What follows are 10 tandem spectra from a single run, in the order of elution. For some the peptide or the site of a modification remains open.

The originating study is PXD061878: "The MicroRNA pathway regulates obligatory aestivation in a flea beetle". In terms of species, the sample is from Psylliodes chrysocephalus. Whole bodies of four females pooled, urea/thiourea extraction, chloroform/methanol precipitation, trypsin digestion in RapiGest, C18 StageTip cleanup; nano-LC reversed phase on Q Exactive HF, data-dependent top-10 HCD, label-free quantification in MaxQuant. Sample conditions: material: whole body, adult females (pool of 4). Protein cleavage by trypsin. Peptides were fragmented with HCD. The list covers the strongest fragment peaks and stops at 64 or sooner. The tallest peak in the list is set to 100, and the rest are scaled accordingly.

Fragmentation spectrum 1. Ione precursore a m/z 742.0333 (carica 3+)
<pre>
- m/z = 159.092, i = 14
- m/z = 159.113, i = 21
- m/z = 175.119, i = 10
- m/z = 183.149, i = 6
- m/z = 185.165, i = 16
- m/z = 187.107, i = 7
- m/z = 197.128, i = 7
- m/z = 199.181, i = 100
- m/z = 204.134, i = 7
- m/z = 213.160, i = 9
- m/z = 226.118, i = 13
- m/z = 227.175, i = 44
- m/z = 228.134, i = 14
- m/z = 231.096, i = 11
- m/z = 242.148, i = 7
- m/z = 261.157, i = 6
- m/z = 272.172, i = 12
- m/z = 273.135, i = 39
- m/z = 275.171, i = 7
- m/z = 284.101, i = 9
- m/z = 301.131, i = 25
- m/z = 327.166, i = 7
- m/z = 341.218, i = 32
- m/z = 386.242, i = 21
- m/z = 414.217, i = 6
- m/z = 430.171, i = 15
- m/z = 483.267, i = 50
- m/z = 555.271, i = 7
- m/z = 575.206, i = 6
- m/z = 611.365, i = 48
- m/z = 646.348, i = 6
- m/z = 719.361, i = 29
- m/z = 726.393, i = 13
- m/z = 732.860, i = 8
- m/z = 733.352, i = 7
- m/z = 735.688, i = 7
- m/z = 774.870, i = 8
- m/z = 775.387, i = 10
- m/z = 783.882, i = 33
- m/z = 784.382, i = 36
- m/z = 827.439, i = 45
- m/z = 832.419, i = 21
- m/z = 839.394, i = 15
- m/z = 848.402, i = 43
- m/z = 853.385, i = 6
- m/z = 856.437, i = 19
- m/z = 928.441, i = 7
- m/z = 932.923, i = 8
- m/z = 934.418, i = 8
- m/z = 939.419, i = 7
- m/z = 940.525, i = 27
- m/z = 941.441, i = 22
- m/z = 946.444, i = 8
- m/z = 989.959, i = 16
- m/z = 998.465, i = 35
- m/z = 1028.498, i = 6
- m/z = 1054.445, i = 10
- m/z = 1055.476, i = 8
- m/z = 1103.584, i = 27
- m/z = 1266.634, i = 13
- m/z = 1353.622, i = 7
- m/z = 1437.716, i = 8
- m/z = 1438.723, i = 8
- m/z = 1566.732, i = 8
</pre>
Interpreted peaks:
m/z 199.181: a2
m/z 483.267: y4
m/z 611.365: y5
m/z 827.439: y7
m/z 227.175: b2
m/z 848.402: y14^2+
m/z 273.135: internal NW-28
m/z 784.382: y13^2+ isotope
m/z 998.465: y16^2+
m/z 783.882: y13^2+
m/z 341.218: b3
m/z 719.361: y12^2+
m/z 1103.584: y9
m/z 940.525: y8
m/z 301.131: internal NW
m/z 941.441: y15^2+
m/z 989.959: y16-17^2+
m/z 839.394: y14-18^2+
m/z 430.171: internal NWE
m/z 159.092: Imm-W
m/z 228.134: internal IN
m/z 726.393: y6
m/z 272.172: y2
m/z 175.119: y1
m/z 1438.723: y12 isotope
m/z 1437.716: y12
m/z 932.923: y15-17^2+
m/z 774.870: y13-18^2+
m/z 735.688: precursor-17^3+
m/z 939.419: b8-17
m/z 414.217: internal INW
Interpretation: IINWEEGNYYITDKPNPR selected as M+2 99%
Bond coverage: 13 of 17
Species: Psylliodes chrysocephalus

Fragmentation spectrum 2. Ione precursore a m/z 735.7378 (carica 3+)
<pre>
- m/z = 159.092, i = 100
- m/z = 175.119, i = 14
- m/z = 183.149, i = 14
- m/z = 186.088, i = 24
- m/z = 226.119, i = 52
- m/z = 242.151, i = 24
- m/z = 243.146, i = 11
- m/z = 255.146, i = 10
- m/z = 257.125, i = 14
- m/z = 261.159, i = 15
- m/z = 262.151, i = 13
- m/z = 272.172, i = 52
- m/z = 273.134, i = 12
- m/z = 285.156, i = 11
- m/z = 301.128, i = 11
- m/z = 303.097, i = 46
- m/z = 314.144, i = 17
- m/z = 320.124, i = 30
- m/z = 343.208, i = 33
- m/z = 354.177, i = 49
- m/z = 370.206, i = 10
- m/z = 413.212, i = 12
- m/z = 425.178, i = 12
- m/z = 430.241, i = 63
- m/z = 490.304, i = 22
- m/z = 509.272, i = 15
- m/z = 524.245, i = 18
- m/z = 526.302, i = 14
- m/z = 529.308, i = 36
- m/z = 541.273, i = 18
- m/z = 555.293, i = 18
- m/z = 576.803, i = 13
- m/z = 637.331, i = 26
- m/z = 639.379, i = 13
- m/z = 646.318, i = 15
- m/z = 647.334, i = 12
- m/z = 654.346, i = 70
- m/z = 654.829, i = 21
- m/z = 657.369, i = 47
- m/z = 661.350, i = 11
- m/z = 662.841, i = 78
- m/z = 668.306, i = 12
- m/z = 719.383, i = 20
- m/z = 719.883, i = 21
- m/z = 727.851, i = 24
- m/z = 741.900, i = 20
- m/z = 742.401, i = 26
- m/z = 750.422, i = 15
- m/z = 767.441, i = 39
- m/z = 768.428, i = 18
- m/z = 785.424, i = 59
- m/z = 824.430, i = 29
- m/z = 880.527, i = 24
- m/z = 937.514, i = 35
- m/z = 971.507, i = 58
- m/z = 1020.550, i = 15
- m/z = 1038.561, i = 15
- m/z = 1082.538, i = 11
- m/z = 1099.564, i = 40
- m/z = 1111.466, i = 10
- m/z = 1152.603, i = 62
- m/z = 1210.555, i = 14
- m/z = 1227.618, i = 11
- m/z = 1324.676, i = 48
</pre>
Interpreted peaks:
m/z 159.092: Imm-W
m/z 662.841: y11^2+
m/z 430.241: y4
m/z 785.424: y7
m/z 971.507: y8
m/z 226.119: internal PQ
m/z 272.172: y2
m/z 354.177: internal PQQ
m/z 1324.676: y11
m/z 657.369: y6
m/z 1099.564: y9
m/z 767.441: b7
m/z 529.308: y5
m/z 343.208: y3
m/z 637.331: b6-17
m/z 242.151: b2
m/z 880.527: b8
m/z 186.088: internal QG
m/z 719.883: y12^2+ isotope
m/z 719.383: y12^2+
m/z 541.273: y9-18^2+
m/z 555.293: b5
m/z 314.144: internal QQG
m/z 750.422: b7-17
m/z 175.119: y1
m/z 257.125: internal QQ
m/z 413.212: y4-17
m/z 1082.538: y9-17
m/z 285.156: internal GQV
m/z 1227.618: y10
m/z 370.206: b3
m/z 255.146: y2-17
Interpretation: IQQGQVILPQQWQQVSAPR selected as M+1 99%
Bond coverage: 15 of 18
Species: Psylliodes chrysocephalus

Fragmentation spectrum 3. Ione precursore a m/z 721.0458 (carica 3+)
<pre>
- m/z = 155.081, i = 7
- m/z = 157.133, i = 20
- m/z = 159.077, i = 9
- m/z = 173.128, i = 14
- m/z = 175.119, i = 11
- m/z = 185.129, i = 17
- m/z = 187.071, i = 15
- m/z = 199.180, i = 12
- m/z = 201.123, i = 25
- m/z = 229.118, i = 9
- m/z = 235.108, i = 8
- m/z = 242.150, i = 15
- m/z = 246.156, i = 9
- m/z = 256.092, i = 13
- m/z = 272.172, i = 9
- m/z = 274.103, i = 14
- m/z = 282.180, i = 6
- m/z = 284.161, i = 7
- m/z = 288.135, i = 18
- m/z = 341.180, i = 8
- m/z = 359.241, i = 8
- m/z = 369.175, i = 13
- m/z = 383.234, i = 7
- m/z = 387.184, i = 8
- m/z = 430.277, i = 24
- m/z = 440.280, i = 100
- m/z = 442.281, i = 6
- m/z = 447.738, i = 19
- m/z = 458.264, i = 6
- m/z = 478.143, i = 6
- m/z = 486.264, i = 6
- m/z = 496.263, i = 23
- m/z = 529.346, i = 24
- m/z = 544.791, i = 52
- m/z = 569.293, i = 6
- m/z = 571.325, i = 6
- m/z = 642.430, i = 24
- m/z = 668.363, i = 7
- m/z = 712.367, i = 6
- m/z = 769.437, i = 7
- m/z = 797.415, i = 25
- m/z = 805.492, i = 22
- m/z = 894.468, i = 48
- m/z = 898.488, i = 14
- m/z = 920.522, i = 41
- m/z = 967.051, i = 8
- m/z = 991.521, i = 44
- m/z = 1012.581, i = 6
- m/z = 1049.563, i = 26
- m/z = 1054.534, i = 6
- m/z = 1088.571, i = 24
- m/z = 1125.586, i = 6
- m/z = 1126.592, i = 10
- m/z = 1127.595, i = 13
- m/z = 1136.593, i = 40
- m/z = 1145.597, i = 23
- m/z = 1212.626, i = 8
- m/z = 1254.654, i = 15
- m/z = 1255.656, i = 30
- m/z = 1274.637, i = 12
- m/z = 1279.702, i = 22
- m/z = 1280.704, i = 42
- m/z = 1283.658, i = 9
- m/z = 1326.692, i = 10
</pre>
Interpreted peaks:
m/z 544.791: y10^2+
m/z 894.468: y8
m/z 991.521: y9
m/z 797.415: y7
m/z 1088.571: y10
m/z 496.263: y9^2+
m/z 1145.597: y11
m/z 447.738: y8^2+
m/z 187.071: b2
m/z 274.103: b3
m/z 369.175: b4-18
m/z 256.092: b3-18
m/z 1274.637: y12
m/z 175.119: y1
m/z 159.077: a2
m/z 272.172: y2
m/z 387.184: b4
m/z 668.363: b7-18
m/z 1054.534: b11-18
m/z 442.281: y4
m/z 571.325: y5
Interpretation: GESIVSLTVEGPPPPEEGLPR selected as M+1 99%
Bond coverage: 13 of 20
Species: Psylliodes chrysocephalus

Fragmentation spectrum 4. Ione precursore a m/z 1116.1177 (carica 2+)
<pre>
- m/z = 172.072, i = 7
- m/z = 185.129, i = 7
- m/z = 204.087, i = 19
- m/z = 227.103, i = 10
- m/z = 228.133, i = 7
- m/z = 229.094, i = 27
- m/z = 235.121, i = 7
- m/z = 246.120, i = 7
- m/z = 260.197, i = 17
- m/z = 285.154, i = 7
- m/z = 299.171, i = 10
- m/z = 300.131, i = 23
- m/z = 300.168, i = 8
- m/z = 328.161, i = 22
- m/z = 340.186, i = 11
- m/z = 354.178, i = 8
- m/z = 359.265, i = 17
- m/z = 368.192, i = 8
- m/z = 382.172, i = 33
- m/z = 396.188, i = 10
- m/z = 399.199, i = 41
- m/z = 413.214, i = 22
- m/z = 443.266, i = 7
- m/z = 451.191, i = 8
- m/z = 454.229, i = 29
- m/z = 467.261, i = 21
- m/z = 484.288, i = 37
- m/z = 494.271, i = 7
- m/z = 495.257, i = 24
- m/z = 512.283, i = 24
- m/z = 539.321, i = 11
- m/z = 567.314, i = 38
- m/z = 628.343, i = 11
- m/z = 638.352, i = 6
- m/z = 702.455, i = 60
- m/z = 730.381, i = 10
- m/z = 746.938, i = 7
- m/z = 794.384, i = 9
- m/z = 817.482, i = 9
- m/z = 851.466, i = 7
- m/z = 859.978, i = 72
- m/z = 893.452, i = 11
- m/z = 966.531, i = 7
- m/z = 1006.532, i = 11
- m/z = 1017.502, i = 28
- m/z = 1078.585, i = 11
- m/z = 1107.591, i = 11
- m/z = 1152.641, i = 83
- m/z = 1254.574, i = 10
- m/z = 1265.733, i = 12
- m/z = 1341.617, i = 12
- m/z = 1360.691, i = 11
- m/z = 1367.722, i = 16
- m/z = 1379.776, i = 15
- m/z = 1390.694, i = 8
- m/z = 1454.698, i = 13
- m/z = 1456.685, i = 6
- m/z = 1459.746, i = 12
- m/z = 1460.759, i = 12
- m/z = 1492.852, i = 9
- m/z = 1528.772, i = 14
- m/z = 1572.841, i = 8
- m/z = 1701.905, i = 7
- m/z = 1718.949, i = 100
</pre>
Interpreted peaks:
m/z 1718.949: y15
m/z 1152.641: y10
m/z 859.978: y15^2+
m/z 702.455: y6
m/z 567.314: internal PELNI
m/z 484.288: a6
m/z 454.229: internal PELN
m/z 229.094: internal NGG
m/z 512.283: b6
m/z 495.257: b6-17
m/z 328.161: internal NGGV
m/z 413.214: b5
m/z 359.265: y3
m/z 260.197: y2
m/z 1379.776: y12
m/z 1528.772: b15
m/z 1265.733: y11
m/z 1078.585: b11
m/z 340.186: internal PEL
m/z 396.188: b5-17
m/z 299.171: b3
m/z 227.103: internal PE
m/z 817.482: y7
m/z 1492.852: y13
m/z 451.191: internal PTHD
m/z 746.938: y13^2+
m/z 966.531: y18^2+
m/z 494.271: b6-18
m/z 851.466: b9
m/z 443.266: internal PFVV
m/z 172.072: internal NG
m/z 1701.905: y15-17
m/z 228.133: internal IN
m/z 285.154: internal ING
m/z 185.129: b2
Interpretation: AINGGVPELNIPTHDPFVVIK selected as M+1 99%
Bond coverage: 12 of 20
Species: Psylliodes chrysocephalus

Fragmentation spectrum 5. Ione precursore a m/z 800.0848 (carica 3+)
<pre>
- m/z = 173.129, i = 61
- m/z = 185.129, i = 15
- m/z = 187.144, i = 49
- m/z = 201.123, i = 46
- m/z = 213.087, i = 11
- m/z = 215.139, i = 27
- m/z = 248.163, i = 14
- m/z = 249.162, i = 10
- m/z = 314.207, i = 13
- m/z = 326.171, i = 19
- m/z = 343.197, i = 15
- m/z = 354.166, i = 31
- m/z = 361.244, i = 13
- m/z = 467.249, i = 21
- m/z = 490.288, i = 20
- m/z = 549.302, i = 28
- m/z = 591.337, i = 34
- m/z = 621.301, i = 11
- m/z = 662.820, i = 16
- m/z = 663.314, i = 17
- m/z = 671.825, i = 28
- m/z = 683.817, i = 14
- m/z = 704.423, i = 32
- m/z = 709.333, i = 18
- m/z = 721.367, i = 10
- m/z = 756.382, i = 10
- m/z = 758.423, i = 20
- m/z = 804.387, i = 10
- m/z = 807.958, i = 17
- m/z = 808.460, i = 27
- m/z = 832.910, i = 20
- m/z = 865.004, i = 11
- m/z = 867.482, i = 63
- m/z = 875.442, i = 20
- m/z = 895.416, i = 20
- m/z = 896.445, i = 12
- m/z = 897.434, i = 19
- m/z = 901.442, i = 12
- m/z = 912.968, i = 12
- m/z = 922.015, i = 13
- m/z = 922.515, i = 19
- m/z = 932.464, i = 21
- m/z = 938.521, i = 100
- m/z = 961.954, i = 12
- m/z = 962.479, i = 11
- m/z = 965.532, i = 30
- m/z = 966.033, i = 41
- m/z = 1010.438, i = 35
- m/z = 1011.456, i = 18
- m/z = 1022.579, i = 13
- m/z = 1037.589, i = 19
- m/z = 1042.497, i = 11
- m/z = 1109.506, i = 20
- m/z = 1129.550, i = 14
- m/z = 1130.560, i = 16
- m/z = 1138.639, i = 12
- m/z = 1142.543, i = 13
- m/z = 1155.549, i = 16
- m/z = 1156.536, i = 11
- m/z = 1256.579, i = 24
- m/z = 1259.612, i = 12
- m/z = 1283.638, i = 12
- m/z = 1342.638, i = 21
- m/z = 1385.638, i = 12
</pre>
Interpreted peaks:
m/z 938.521: y8
m/z 867.482: y7
m/z 173.129: a2
m/z 187.144: internal LT-28
m/z 201.123: b2
m/z 591.337: y5
m/z 704.423: y6
m/z 671.825: b12-18^2+
m/z 215.139: internal LT
m/z 1342.638: b12-18
m/z 932.464: b8
m/z 490.288: y4
m/z 875.442: b7
m/z 1037.589: y9
m/z 1130.560: b10
m/z 248.163: y2
m/z 314.207: b3
m/z 361.244: y3
m/z 1259.612: b11
m/z 1138.639: y10
m/z 621.301: b11-18^2+
m/z 721.367: b13-18^2+
Interpretation: SIIFHYNGPTETVAYLTEITK selected as M+1 99%
Bond coverage: 14 of 20
Species: Psylliodes chrysocephalus

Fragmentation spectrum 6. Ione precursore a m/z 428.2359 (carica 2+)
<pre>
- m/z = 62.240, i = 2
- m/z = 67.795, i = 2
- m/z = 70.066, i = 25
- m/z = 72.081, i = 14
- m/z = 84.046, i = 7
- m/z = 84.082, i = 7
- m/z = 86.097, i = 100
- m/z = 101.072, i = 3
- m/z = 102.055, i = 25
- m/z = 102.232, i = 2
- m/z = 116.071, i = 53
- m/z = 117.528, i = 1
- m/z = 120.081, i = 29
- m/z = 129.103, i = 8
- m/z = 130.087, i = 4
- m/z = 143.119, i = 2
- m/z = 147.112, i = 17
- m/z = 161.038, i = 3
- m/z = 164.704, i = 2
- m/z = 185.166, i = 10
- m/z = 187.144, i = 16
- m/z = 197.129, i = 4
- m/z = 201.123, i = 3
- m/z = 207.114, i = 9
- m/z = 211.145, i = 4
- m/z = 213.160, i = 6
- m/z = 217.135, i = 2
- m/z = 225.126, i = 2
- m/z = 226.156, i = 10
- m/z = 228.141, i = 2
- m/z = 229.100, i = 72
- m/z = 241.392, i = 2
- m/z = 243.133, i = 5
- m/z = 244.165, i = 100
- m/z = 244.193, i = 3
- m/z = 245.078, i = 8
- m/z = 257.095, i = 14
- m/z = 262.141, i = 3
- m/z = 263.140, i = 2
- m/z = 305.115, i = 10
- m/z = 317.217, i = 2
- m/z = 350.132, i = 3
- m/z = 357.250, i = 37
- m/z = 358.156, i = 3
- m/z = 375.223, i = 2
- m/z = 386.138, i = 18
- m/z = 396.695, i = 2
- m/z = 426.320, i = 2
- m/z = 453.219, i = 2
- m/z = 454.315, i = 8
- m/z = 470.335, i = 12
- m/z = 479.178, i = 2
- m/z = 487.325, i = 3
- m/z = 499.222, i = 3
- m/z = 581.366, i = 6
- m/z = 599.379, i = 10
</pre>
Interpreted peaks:
m/z 244.165: y2
m/z 86.097: Imm-L/I
m/z 229.100: a2
m/z 357.250: y3
m/z 70.066: Imm-P
m/z 102.055: Imm-E
m/z 386.138: b3
m/z 147.112: y1
m/z 257.095: b2
m/z 470.335: y4
m/z 226.156: y2-18
m/z 599.379: y5
m/z 129.103: y1-18
m/z 84.046: Imm-E-18
m/z 84.082: Imm-K-17
m/z 581.366: y5-18
m/z 243.133: internal LE
m/z 130.087: y1-17
m/z 211.145: internal LP
m/z 499.222: b4
Interpretation: C(+39.99)LEILPK 75%

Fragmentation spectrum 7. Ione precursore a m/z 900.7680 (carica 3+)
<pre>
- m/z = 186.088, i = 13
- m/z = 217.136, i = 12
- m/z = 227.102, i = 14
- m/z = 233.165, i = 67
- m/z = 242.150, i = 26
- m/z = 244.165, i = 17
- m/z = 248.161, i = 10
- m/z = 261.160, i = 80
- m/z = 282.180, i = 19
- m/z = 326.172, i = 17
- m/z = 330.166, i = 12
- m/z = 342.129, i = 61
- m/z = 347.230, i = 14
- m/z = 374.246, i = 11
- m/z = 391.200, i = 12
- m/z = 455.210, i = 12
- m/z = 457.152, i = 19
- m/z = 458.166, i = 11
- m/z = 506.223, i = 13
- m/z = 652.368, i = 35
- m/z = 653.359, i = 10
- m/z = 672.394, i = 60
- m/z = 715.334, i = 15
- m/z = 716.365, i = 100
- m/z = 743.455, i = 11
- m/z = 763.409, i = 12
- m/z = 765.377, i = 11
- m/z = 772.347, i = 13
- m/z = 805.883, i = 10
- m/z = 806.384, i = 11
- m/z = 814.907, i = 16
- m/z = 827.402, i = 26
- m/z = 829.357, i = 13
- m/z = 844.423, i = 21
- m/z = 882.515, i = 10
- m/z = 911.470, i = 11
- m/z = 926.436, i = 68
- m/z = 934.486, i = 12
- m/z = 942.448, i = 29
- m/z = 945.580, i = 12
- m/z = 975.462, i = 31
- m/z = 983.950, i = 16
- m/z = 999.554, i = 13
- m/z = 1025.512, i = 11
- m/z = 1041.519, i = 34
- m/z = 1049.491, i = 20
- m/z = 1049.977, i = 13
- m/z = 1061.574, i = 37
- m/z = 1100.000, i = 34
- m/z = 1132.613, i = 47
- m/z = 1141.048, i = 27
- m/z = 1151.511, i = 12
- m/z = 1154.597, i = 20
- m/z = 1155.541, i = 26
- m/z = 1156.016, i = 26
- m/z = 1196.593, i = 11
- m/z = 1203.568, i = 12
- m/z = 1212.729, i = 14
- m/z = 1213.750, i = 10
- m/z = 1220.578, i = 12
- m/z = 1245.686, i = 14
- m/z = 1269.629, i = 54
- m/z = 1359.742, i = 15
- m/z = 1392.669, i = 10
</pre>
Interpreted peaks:
m/z 716.365: y6
m/z 342.129: internal DPE
m/z 1269.629: b11
m/z 652.368: y6-64
m/z 1041.519: b9
m/z 975.462: y8
m/z 942.448: b8
m/z 827.402: y7-17
m/z 844.423: y7
m/z 1154.597: b10
m/z 244.165: y2
m/z 326.172: internal LDP
m/z 715.334: y12^2+
m/z 772.347: b6
m/z 829.357: b7
m/z 506.223: y4
m/z 1203.568: y10
m/z 391.200: y3
m/z 455.210: internal LDPE
m/z 217.136: a2
m/z 806.384: b14^2+ isotope
m/z 911.470: y8-64
m/z 805.883: b14^2+
Interpretation: IMDQHFGLVLDPEDLMQPIDM(+15.99)PK selected as M+2 99%
Bond coverage: 14 of 22
Species: Psylliodes chrysocephalus

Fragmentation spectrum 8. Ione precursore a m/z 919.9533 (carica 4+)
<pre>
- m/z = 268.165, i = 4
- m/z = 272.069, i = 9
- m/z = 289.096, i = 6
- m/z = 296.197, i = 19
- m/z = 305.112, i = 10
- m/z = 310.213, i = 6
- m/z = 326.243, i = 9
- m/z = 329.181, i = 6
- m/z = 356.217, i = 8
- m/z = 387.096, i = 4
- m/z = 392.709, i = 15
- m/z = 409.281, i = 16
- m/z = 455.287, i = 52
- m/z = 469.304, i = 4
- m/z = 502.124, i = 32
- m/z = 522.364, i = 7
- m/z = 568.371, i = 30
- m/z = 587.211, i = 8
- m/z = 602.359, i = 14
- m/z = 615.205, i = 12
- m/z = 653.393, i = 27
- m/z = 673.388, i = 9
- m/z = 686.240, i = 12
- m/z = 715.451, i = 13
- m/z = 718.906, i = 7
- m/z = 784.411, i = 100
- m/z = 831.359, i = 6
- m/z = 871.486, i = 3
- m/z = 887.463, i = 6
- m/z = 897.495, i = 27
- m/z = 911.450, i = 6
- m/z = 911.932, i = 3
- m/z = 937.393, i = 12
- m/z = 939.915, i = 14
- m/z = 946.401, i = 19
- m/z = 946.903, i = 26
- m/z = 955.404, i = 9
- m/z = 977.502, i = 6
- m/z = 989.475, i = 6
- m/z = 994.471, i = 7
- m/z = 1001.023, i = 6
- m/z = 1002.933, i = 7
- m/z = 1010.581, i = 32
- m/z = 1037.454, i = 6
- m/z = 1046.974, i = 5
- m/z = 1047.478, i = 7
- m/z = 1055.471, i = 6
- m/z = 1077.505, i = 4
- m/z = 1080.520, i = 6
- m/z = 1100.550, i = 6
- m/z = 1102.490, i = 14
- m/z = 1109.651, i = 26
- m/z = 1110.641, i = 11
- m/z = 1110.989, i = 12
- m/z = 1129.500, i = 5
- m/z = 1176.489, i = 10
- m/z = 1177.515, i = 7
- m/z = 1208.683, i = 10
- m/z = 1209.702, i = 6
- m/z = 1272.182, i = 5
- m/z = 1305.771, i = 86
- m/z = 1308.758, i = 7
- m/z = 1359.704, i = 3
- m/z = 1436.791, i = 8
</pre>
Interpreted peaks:
m/z 784.411: y6
m/z 1305.771: y11
m/z 1010.581: y8
m/z 502.124: b4-17
m/z 897.495: y7
m/z 653.393: y11^2+
m/z 946.903: b18-17^2+
m/z 1109.651: y9
m/z 296.197: internal PVV
m/z 946.401: b18-18^2+
m/z 409.281: internal PVVL
m/z 392.709: y6^2+
m/z 615.205: b5-17
m/z 686.240: b6-17
m/z 1110.989: b21-17^2+
m/z 1176.489: b22-17^2+
m/z 272.069: b2-17
m/z 326.243: internal VLI
m/z 955.404: b18^2+
m/z 1436.791: y12
m/z 522.364: internal PVVLI
m/z 718.906: y12^2+
m/z 1002.933: b19-18^2+
m/z 831.359: b15-17^2+
m/z 289.096: b2
m/z 1055.471: b20^2+
m/z 329.181: internal ISQ
m/z 1129.500: b10-18
m/z 387.096: b3-17
Interpretation: QC(+57.02)DDIAMSILHSSGYSGSISQMPVVLIPLHFDR selected as M+3 90%
Bond coverage: 9 of 32
Species: Psylliodes chrysocephalus

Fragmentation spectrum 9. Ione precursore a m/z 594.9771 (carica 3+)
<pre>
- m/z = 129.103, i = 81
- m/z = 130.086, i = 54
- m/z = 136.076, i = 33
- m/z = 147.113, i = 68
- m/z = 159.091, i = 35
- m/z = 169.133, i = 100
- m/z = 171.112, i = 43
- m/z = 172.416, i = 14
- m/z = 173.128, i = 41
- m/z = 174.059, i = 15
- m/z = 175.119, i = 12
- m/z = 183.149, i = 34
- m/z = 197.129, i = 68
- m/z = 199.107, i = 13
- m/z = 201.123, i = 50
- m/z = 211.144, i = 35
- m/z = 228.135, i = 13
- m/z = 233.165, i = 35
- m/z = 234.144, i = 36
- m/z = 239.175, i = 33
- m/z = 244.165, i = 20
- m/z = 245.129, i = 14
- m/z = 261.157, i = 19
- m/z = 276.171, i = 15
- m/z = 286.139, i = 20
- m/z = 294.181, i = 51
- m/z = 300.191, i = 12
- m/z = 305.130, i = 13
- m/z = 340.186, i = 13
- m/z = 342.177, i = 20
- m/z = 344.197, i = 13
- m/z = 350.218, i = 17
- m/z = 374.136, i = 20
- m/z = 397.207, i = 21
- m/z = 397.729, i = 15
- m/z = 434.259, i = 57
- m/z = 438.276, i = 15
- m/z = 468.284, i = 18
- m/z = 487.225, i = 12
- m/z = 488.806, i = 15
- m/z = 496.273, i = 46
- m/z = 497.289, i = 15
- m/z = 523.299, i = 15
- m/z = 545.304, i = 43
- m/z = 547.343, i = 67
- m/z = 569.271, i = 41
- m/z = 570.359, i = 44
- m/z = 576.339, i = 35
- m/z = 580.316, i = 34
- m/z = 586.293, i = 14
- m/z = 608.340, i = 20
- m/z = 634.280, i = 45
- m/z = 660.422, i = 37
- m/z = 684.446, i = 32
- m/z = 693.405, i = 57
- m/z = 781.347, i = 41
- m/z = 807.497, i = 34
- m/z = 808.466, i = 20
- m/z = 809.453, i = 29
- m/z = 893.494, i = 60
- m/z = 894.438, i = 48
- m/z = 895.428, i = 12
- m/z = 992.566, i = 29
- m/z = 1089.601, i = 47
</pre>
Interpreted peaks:
m/z 129.103: y1-18
m/z 147.113: y1
m/z 547.343: y5
m/z 434.259: y4
m/z 130.086: y1-17
m/z 171.112: b2
m/z 569.271: b6-17
m/z 660.422: y6
m/z 234.144: y2
m/z 807.497: y7
m/z 342.177: b4
m/z 586.293: b6
m/z 228.135: b3
Interpretation: LGGNPFMEEFLISLSK selected as M+1 99%
Bond coverage: 10 of 15
Species: Psylliodes chrysocephalus

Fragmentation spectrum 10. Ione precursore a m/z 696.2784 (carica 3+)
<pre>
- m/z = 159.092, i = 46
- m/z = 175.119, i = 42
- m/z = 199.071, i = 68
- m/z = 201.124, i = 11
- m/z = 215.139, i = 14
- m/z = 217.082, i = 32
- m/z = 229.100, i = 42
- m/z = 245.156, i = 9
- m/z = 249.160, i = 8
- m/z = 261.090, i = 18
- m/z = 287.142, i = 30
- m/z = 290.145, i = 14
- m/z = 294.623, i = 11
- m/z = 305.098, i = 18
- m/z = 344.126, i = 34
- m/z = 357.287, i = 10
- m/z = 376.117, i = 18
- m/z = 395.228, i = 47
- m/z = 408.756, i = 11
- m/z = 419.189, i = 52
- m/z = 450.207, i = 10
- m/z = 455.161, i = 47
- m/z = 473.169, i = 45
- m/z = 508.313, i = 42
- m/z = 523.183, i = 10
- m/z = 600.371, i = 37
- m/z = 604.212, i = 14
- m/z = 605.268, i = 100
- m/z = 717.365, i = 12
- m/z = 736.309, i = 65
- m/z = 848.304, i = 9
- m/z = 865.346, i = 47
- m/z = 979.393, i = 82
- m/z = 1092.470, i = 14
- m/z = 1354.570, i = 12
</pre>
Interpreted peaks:
m/z 605.268: y4
m/z 979.393: y7
m/z 199.071: internal SE-18
m/z 736.309: y5
m/z 419.189: y3
m/z 865.346: y6
m/z 455.161: b4-18
m/z 159.092: Imm-W
m/z 473.169: b4
m/z 229.100: a2
m/z 175.119: y1
m/z 344.126: b3
m/z 217.082: internal SE
m/z 376.117: internal MED
m/z 261.090: internal EM
m/z 604.212: b5
m/z 1092.470: y8
m/z 290.145: y2
m/z 1354.570: y10
m/z 294.623: y4-17^2+
m/z 201.124: internal LS
m/z 523.183: internal MEDF
Interpretation: C(+39.99)LSEMEDFINEMWEDR 70%